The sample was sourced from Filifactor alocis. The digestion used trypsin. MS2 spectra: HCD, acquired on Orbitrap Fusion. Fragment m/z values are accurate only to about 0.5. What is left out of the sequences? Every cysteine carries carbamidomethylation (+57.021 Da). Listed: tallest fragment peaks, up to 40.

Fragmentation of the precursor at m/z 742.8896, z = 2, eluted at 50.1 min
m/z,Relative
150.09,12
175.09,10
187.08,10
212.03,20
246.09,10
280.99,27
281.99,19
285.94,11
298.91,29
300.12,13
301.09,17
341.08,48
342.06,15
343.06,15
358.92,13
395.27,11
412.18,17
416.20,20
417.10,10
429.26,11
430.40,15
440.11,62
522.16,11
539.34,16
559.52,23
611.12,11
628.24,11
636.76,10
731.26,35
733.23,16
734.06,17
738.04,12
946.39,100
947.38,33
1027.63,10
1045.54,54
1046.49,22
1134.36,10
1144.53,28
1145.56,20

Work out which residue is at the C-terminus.
Arginine (R)

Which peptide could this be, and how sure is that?
PNEVVSQGDVITAR (high, 99%)

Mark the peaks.
175.09  y1
212.03  b2
246.09  y2
341.08  b3
412.18  a4
430.40  y8++
440.11  b4
522.16  b5-NH3
539.34  b5
731.26  y7
734.06  parent-H2O++
946.39  y9
947.38  y9 13C
1045.54  y10
1046.49  y10 13C
1144.53  y11
1145.56  y11 13C

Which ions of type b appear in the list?
b2, b3, b4 and b5.